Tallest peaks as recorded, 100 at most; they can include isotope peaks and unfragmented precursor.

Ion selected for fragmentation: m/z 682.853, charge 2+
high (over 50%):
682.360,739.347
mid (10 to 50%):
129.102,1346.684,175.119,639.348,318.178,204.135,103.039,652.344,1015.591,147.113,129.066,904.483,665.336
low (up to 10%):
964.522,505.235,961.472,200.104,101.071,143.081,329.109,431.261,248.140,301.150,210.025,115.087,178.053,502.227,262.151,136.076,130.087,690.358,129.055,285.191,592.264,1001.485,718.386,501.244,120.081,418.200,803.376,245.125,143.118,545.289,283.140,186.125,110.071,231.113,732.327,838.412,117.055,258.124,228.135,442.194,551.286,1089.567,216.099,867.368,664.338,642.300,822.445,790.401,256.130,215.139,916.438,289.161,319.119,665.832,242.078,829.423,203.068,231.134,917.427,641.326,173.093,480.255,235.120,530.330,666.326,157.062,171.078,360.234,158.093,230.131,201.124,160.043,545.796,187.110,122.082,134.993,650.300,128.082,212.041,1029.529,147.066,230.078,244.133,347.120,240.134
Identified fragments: 147.113 [y1], 204.135 [y2], 318.178 [y3], 431.261 [y4], 530.330 [y5], 718.386 [y7], 961.472 [y9], 1089.567 [y10], 545.289 [y10++], 129.102 [y1-H2O], 130.087 [y1-NH3], 186.125 [y2-H2O], 187.110 [y2-NH3], 301.150 [y3-NH3], 829.423 [y8-NH3], 258.124 [b2-H2O], 501.244 [b4-H2O], 502.227 [b4-NH3], 916.438 [b8-H2O], 917.427 [b8-NH3], 1029.529 [b9-H2O], 101.071 [a1], 248.140 [a2], 120.081 [imm(F)], 545.796 [y10++ isotope]
Hits:
1) QFKDQGMVINGK	0.99
PTMs: none
Intensity explained: 25%
Backbone bonds with an ion: 8 of 11
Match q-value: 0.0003
Protein match: Protein transport protein SEC61 (SEC61, P32915)

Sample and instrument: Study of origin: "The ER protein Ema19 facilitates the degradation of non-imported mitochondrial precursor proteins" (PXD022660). Organisms in this study: Chlamydomonas reinhardtii and Saccharomyces cerevisiae. Proteins were subjected to digestion with trypsin. Instrument = Q Exactive HF. Peaks come from MaxQuant's processed lists, in which most multiply charged fragments are given as 1+.